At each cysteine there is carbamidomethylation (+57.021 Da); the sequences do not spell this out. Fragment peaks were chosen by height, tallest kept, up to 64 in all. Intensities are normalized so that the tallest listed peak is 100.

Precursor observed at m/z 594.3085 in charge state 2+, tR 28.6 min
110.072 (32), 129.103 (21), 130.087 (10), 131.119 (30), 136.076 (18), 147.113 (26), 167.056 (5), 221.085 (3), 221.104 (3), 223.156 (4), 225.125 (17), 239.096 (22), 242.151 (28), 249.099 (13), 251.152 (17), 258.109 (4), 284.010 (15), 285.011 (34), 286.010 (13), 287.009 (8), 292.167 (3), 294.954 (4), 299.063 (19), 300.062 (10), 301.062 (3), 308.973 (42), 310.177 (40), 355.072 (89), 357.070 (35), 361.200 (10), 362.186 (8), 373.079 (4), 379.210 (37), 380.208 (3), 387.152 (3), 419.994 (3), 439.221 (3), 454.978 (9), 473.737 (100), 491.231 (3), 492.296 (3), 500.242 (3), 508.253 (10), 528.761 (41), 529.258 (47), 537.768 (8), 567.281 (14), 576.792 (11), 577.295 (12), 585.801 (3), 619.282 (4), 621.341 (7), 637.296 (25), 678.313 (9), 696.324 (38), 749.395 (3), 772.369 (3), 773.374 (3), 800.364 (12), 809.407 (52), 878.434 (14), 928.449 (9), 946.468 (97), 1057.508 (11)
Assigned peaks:
110.072,immonium H
129.103,y1-18
130.087,y1-17
136.076,immonium Y
147.113,y1
223.156,int. HL-28
225.125,b2-17
242.151,b2
251.152,int. HL
258.109,int. EQ
292.167,y2-18
310.177,y2
361.200,b3-18
362.186,b3-17
379.210,b3
387.152,int. EQE
439.221,y3
473.737,y7(2+)
492.296,b4
508.253,int. QHLE
528.761,y8-18(2+)
529.258,y8-17(2+)
537.768,y8(2+)
567.281,y4
585.801,prec-17(2+)
621.341,b5
678.313,y5-18
696.324,y5
749.395,b6
809.407,y6
878.434,b7
928.449,y7-18
946.468,y7
1057.508,y8-17
Top candidate: IQHLEQEYK, probability 0.99
PTMs: none
Molecular formula: C53H82N14O17
Error: +3.5 ppm
Explained intensity: 63%
Bond coverage: 8 of 8
Protein match: Synaptonemal complex protein 1 (SYCP1, Q15431)
Observed mass: 1186.602 Da
Order taken from the database: none

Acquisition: Sample from Homo sapiens. Proteolysis was carried out with trypsin. Frag. method: HCD.